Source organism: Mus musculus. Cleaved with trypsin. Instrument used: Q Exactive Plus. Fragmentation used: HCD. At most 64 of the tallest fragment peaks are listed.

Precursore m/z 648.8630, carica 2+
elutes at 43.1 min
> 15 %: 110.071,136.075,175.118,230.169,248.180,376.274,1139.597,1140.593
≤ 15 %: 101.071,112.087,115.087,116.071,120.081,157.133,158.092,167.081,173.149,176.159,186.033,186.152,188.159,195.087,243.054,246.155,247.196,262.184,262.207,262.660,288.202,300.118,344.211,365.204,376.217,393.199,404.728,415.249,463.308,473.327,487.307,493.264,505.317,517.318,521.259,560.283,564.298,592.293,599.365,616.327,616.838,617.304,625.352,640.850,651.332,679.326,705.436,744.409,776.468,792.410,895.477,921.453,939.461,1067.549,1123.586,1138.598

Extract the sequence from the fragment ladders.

The precursor at m/z 648.8630 with charge 2+ has a neutral mass of 1295.711 Da.

y series read C-terminus first; origin at water plus a proton (19.018):
y1 376.274: +357.256 = K(+229.16)
y2 505.317: +129.043 = E
y4 705.436: +200.119 = possibly L/I + S, or T + V
y5 776.468: +71.032 = A
What remains between the final y ion and the whole peptide (MH+)? 520.25 = possibly C(+57.02) + M, after taking off the terminal +229.16

Reading from the N-terminal end, the b series starts at a proton (1.007):
b1 393.199: +392.192 = M(+31.99) with the terminal +229.16
b2 521.259: +128.060 = Q
b3 592.293: +71.034 = A
b4 679.326: +87.033 = S
b5 792.410: +113.084 = L/I
b6 921.453: +129.043 = E
From the end of the b ladder to the whole peptide (MH+, less water): 357.26 = K(+229.16)

Spectrum assigned to [TMT6plex]-M[Dioxidation]QASIEK[TMT6plex] (calc. 1295.716 Da). Caveat: nothing in these steps tells L from I.

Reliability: probable, 90%
Peak assignments:
cleaved tag	230.169
y1	376.274
b4	679.326
b1	393.199
y2	505.317
b3	592.293
b2	521.259
immonium Q	101.071
y4	705.436
b6	921.453
b5	792.410
a2	493.264
y5	776.468
y4-H2O^2+	344.211
a1	365.204
a3	564.298
y2-H2O	487.307
a4	651.332